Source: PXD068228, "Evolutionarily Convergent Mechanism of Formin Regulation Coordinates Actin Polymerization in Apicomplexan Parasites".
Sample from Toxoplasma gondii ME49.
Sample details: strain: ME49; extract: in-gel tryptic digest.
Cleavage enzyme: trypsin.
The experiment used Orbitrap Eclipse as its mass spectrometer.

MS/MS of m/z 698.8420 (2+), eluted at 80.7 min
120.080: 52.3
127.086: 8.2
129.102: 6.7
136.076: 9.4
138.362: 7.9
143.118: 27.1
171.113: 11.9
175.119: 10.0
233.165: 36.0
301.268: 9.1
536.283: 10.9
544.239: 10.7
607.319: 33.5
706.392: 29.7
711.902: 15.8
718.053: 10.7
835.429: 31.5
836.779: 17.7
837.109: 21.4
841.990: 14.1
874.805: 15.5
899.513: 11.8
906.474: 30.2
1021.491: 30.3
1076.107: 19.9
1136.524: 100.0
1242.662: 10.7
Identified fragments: 175.119 y1+; 536.283 y4+; 607.319 y5+; 706.392 y6+; 835.429 y7+; 906.474 y8+; 1021.491 y9+; 1136.524 y10+; 544.239 b5-H2O+; 233.165 a2+; 143.118 int(VA-CO); 171.113 int(VA); 120.080 imm. F
Top candidate: FLDDAEVAFVDR
Estimated probability: 99%
Molecular formula: C63H93N15O21; Monoisotopic mass: 1395.6670 Da; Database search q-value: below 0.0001; Precursor neutral mass: 1395.669 Da